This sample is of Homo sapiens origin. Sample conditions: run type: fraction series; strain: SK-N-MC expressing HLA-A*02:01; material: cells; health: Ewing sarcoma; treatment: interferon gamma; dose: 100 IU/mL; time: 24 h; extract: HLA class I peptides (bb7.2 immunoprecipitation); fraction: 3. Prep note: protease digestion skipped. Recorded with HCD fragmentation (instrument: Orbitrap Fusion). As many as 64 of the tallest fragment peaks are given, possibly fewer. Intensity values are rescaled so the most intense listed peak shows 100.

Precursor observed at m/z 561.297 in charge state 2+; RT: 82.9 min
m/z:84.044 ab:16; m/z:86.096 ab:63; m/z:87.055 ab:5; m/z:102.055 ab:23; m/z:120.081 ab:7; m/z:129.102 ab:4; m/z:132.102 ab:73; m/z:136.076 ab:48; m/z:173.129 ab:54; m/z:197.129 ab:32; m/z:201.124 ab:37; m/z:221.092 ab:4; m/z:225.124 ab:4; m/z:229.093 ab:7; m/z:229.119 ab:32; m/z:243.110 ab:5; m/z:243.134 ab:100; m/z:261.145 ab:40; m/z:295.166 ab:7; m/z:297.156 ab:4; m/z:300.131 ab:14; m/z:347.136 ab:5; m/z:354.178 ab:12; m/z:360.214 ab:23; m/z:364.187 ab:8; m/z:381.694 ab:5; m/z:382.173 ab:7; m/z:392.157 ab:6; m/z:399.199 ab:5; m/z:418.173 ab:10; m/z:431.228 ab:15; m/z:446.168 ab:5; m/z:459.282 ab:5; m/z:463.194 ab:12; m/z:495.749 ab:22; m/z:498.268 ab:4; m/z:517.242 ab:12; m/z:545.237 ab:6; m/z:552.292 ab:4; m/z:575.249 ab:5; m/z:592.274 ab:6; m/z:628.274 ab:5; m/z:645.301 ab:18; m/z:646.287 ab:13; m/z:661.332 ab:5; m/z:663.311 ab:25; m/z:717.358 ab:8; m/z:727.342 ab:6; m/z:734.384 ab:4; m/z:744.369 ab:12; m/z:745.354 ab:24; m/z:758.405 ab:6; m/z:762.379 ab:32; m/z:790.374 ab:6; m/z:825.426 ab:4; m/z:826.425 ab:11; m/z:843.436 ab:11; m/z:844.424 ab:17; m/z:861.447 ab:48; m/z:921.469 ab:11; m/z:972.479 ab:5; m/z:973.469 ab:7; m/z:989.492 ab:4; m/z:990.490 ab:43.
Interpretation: SLYGGNAVVEL
Probability correct: 0.99
Calculated mass: 1120.5764 Da
Order taken from the database: S1-L2, G4-N6
Fragment matches:
y1	132.102
y2	261.145
y3	360.214
y4	459.282
y8	758.405
y9	921.469
b2	201.124
b3	364.187
b6	592.274
b7	663.311
b8	762.379
b9	861.447
b10	990.490
y2-18	243.134
b6-17	575.249
b7-18	645.301
b7-17	646.287
b8-18	744.369
b8-17	745.354
b9-18	843.436
b9-17	844.424
b10-18	972.479
b10-17	973.469
a2	173.129
a8	734.384
parent-18^2+	552.292
int. YG	221.092
int. GGN	229.093
int. VE	229.119
int. GNA	243.110
int. GGNA	300.131
int. YGGN	392.157
Imm-E-18	84.044
Imm-L/I	86.096
Imm-N	87.055
Imm-E	102.055
Imm-Y	136.076